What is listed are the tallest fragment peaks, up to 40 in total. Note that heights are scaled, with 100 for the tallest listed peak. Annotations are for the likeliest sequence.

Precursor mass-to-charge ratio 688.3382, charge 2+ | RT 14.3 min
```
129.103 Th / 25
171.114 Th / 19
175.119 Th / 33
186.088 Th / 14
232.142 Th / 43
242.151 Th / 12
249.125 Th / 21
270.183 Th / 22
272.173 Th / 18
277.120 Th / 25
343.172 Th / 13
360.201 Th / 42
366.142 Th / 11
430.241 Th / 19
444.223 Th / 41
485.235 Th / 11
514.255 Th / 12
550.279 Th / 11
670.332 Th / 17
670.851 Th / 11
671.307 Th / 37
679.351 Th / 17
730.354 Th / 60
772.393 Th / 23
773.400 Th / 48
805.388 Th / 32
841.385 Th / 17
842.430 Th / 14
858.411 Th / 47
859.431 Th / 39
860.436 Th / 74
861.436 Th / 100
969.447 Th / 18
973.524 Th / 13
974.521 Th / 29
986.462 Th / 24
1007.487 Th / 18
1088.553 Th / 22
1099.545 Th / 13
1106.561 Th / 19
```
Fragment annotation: y1 175.119, y2 272.173, y4 430.241, y7 730.354, y8 858.411, y9 986.462, y10 1099.545, y10 2+ 550.279, b2 277.120, y8-NH3 841.385, y9-NH3 969.447, a2 249.125
Sequence: EFLQQGQDSAPR - 99%
Modifications: none; Formula: C58H90N18O21; Calculated mass: 1374.6528 Da; Explained intensity: 28%; Bond coverage: 7 of 11; Order taken from the database: E1-F2, G6-D8, S9-A10
Apparently also in the isolation window: GAGTNLSGGTIPDGR (2+), giving b3 186.088, y2 232.142, y4 444.223, y8 772.393, y9 859.431

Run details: Organism of origin: Acididesulfobacillus acetoxydans. Conditions of this sample: strain: DSM 29876; material: cells; medium: anoxic basal medium with glycerol and yeast extract; time: mid-exponential phase; treatment: nitrate as electron acceptor (20 mM nitrate). Protease used: trypsin. Spectra were recorded on Orbitrap Exploris 480 using HCD fragmentation.